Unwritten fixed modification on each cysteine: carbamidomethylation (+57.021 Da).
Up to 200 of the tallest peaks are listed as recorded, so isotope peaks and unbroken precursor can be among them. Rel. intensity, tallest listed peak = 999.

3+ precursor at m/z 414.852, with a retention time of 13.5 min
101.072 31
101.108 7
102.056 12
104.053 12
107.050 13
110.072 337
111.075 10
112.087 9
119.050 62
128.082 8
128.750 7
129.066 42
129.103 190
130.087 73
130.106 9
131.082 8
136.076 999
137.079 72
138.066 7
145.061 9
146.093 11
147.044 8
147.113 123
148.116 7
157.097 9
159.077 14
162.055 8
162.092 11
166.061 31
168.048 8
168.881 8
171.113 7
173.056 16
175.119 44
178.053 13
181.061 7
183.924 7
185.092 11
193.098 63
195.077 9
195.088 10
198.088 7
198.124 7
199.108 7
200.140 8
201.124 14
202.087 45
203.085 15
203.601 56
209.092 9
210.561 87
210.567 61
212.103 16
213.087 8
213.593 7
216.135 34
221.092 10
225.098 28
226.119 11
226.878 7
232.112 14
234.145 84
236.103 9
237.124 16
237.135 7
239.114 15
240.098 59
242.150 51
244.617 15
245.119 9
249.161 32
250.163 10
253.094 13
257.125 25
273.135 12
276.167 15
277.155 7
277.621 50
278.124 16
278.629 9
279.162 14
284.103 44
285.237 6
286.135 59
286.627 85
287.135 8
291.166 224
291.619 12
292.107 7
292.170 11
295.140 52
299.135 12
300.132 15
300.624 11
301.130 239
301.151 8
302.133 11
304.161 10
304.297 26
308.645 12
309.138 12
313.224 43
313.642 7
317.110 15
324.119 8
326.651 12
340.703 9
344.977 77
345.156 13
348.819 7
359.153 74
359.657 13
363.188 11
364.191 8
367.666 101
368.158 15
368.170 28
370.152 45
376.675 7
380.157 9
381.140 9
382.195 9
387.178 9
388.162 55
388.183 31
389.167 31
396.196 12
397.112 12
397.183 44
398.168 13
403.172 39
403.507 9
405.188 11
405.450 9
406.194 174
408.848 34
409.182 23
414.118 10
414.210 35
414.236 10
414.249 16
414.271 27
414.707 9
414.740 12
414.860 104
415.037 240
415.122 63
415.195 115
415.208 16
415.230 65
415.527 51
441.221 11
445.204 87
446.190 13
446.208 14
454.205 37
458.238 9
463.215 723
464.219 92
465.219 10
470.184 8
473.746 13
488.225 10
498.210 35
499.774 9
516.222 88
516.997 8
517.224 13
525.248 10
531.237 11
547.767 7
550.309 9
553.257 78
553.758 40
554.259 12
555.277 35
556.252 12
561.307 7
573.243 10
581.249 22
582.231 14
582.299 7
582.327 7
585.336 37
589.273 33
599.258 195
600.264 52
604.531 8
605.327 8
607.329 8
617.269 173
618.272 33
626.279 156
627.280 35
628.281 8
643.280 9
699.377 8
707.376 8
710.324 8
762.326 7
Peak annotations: [(101.072, "immonium Q"), (101.108, "immonium K"), (110.072, "immonium H"), (111.075, "immonium H iso1"), (129.103, "y1-18"), (130.087, "y1-17"), (130.106, "y1-18 iso1"), (136.076, "immonium Y"), (137.079, "immonium Y iso1"), (145.061, "int. GS"), (147.113, "y1"), (148.116, "y1 iso1"), (173.056, "int. GN(+0.98)"), (193.098, "int. YG-28"), (195.088, "y4-17^2"), (203.601, "y4^2"), (216.135, "y2-18"), (221.092, "int. YG"), (225.098, "int. HS"), (232.112, "y5^2"), (234.145, "y2"), (273.135, "a2"), (291.166, "y3"), (292.170, "y3 iso1"), (300.132, "b5-18^2"), (300.624, "b5-17^2"), (301.130, "b2"), (302.133, "b2 iso1"), (309.138, "b5^2"), (313.642, "y6^2"), (317.110, "int. GN(+0.98)GS"), (370.152, "b3-18"), (388.162, "b3"), (388.183, "y4-18"), (389.167, "b3 iso1"), (406.194, "y4"), (408.848, "prec-18^3"), (409.182, "prec-18^3 iso1"), (445.204, "y5-18"), (446.190, "y5-17"), (446.208, "y5-18 iso1"), (454.205, "int. HSQT"), (463.215, "y5"), (464.219, "y5 iso1"), (465.219, "y5 iso2"), (488.225, "a4"), (498.210, "b4-18"), (516.222, "b4"), (517.224, "b4 iso1"), (531.237, "y10-18^2"), (589.273, "a5"), (599.258, "b5-18"), (600.264, "b5-18 iso1"), (617.269, "b5"), (618.272, "b5 iso1"), (626.279, "y6"), (627.280, "y6 iso1"), (628.281, "y6 iso2"), (762.326, "b6-18")]
Candidates:
#1 YHSQTYGN(+0.98)GSK (confidence 99%)
Cleavages seen: 9 of 10 | Measured neutral mass: 1241.534 Da | Order not shown by the fragments: Y1-H2

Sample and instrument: The sample under study is from Homo sapiens. Sample details: strain: U2OS; material: cells; method: Q Exactive HF; fraction: F1. Protease used: trypsin. The peptide ions were fragmented by HCD.